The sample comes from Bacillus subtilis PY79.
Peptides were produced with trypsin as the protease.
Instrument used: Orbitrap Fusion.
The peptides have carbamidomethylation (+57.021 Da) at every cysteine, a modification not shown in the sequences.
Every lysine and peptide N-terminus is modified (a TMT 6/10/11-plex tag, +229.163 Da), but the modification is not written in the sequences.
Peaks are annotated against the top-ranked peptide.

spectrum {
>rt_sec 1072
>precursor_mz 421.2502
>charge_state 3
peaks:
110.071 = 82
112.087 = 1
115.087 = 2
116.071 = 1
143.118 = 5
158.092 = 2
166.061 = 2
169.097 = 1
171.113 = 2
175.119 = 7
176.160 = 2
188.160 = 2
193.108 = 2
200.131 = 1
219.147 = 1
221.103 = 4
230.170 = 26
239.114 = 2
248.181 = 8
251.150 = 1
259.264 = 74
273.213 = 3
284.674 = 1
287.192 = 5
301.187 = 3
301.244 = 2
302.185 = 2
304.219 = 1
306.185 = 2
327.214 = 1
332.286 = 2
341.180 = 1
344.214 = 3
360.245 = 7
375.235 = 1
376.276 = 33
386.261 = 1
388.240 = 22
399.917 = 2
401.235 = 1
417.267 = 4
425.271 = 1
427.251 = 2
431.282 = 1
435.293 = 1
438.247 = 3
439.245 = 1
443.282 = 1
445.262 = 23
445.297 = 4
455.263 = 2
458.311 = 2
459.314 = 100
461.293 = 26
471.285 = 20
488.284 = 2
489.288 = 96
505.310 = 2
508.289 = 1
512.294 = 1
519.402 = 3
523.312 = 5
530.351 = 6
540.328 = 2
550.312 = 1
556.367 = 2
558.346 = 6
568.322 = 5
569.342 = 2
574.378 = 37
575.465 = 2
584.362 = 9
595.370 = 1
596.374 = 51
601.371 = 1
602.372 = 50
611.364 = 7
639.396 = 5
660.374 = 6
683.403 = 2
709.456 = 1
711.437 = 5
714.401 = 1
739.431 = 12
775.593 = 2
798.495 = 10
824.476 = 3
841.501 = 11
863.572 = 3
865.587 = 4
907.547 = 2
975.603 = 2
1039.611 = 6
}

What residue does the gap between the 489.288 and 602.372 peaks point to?
Subtraction gives 113.084, which matches the residue mass of leucine or isoleucine (L/I) (113.084).

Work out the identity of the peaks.
y(2)-CH4SO at 459.314; b(3) at 489.288; imm(H) at 110.071; y(3)-CH4SO at 596.374; b(4) at 602.372; a(4) at 574.378; y(1) at 376.276; intact tag at 230.170; a(3) at 461.293; b(2) at 388.240; b(5) at 739.431; b(4)-H2O at 584.362; a(2) at 360.245; y(3) at 660.374; b(1) at 287.192; y(2) at 523.312; a(5) at 711.437; precursor-CH4SO^3+ at 399.917; y(6)^2+ at 488.284; y(4)-CH4SO at 709.456; int IH at 251.150

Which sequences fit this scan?
* GTTIHM[+15.9949]K, 0.99

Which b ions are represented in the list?
b1, b2, b3, b4 and b5.

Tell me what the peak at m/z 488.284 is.
Ion y(6)^2+ is the peak at m/z 488.284: the last 6 residues (TTIHMK), charge 2+.